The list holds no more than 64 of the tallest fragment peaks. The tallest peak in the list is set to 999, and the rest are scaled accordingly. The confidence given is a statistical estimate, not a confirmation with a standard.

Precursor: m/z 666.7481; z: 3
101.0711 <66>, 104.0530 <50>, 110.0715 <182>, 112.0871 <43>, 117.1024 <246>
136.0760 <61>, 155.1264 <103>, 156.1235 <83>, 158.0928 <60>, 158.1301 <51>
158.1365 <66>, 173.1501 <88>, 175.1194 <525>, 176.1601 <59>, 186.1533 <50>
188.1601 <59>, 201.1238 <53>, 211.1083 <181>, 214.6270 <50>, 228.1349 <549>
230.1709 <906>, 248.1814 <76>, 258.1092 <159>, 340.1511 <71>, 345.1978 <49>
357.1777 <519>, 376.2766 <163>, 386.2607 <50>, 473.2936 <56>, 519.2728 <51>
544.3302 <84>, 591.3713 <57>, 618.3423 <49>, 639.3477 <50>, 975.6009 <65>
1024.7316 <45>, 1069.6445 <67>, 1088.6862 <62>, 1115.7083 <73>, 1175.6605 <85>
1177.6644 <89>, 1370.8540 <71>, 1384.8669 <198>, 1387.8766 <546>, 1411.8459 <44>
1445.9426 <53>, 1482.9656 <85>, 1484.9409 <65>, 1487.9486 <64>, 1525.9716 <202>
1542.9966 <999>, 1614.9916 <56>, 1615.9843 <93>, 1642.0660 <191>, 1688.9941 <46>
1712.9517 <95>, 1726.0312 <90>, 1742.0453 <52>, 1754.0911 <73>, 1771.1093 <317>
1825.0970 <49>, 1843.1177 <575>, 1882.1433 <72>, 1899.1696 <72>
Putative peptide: VQEVPK(tmt)LK(tmt)VC(cam)ALR (0.99)
PTMs: a TMT 6/10/11-plex tag on K6, a TMT 6/10/11-plex tag on K8 and carbamidomethylation on C10
Mass error: -0.0 ppm
Intensity explained: 56%
Bonds covered: 10 of 12
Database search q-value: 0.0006
Species: Homo sapiens
Matched peaks: 101.0711 is Imm-Q; 112.0871 is Imm-R-17; 158.0928 is y1-17; 175.1194 is y1; 211.1083 is b2-17; 228.1349 is b2; 230.1709 is whole tag; 258.1092 is int QE; 340.1511 is b3-17; 357.1777 is b3; 519.2728 is y4; 618.3423 is y5; 975.6009 is y6; 1024.7316 is int PK(tmt)LK(tmt)V; 1088.6862 is y7; 1445.9426 is y8; 1525.9716 is y9-17; 1542.9966 is y9; 1642.0660 is y10; 1754.0911 is y11-17; 1771.1093 is y11; 1882.1433 is y12-17; 1899.1696 is y12

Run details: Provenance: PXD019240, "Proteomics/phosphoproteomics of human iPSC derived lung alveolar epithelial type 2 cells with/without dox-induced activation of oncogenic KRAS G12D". The sample was prepared from Homo sapiens. Sample details: strain: iPSC line with NKX2-1 GFP and SFTPC tdTomato reporters; material: iPSC-derived alveolar epithelial type 2 cells; genotype: doxycycline-inducible KRAS G12D in AAVS1; extract: whole proteome; tmt mix: doxycycline vs vehicle. Digest: trypsin. The instrument used was Q Exactive HF-X. Fragment peaks have been charge-reduced to 1+ wherever their charge could be determined.